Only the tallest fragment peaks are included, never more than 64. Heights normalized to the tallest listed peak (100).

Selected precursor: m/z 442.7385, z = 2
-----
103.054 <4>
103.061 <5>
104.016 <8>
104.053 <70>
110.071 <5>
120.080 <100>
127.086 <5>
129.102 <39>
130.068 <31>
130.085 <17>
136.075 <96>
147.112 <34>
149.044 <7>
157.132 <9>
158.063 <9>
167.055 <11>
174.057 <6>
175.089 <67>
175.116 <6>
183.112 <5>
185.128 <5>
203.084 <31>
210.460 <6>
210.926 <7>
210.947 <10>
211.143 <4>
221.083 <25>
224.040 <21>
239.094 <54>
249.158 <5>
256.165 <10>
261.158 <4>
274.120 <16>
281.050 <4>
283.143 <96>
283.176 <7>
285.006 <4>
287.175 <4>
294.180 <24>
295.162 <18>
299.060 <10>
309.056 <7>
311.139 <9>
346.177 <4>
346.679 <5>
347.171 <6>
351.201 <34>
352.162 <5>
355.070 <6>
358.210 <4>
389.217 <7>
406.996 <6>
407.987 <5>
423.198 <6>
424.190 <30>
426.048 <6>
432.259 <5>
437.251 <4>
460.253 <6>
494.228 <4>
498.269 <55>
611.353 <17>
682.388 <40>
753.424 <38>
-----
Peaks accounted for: imm(F) (120.080) | imm(M) (104.053) | a2 (175.089) | y4 (498.269) | y6 (682.388) | y1-18 (129.102) | y7 (753.424) | y3 (351.201) | y1 (147.112) | b2 (203.084) | y2 (294.180) | y5 (611.353) | y1-17 (130.085) | b3 (274.120) | internal-AAI (256.165) | internal-AI-28 (157.132) | internal-AIFG (389.217) | internal-AI (185.128) | internal-FGF (352.162) | internal-IF (261.158)
Assignment: MAAIFGFK 0.99
Elemental formula: C43H65N9O9S; Theoretical neutral mass: 883.4626 Da; Precursor error: -0.2 ppm; Backbone bonds with an ion: 7 of 7; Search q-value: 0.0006; Residues the ladder does not order: none

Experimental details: Proteolysis was carried out with trypsin. Measured on Q Exactive HF.